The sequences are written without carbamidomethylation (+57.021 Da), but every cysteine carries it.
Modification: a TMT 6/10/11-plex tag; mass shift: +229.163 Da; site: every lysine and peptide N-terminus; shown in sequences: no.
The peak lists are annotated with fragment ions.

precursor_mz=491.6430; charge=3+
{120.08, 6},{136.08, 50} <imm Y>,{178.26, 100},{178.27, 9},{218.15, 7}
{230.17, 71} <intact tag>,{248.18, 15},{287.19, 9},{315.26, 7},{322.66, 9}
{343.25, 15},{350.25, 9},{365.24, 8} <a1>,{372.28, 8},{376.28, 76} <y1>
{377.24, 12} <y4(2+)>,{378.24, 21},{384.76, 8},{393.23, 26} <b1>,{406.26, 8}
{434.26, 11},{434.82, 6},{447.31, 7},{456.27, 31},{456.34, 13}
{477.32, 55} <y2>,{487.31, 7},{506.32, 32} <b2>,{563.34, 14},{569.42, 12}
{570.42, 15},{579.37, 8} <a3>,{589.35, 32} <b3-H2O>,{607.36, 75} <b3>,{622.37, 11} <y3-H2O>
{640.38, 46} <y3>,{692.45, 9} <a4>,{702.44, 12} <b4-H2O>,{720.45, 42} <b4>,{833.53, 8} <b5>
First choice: YITLIYTK 0.99
PTMs: only the fixed ones; Chemical formula: C66[13C]8H119N11[15N]2O17; Calculated mass: 1471.9056 Da; Precursor mass error: +1.1 ppm; Matched intensity: 62%; Bonds covered: 7 of 7; Precursor neutral mass: 1471.907 Da; Order not fixed by the main ion series: none

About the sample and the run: Sampled organism(s): Cricetulus griseus. Sample details: tmt channels: CHO-K1-IgG cells, CHL-YN-IgG cells, lung tissue (triplicates); fraction: 23. enzyme=trypsin. Acquisition: HCD on Orbitrap Fusion Lumos.